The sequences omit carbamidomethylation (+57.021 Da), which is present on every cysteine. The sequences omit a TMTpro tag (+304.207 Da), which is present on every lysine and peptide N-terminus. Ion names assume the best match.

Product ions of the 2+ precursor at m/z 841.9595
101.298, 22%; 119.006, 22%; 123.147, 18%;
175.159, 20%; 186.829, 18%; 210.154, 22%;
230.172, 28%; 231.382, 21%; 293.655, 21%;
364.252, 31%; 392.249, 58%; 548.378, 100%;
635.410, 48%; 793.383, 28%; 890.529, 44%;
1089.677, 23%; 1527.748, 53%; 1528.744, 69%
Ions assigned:
y2	548.378
y3	635.410
y6	890.529
b1	392.249
b5	793.383
a1	364.252
Top candidate: SPCGSPTGSPK
Reliability: 90%
Mods: only the fixed ones
Elemental formula: C59[13C]14H121N15[15N]4O23S
Error: +5.3 ppm
Cleavages seen: 4 of 10
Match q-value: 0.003
Source protein: E3 ubiquitin-protein ligase CBL-B (Cblb, Q3TTA7)
Neutral mass: 1681.904 Da
Stretches of unproven order: P2-S5, P6-G8, P10-K11

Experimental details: The sample derives from Mus musculus. Sample details: material: medial prefrontal cortex. Protease for the digest: trypsin. Source instrument: Orbitrap Fusion Lumos.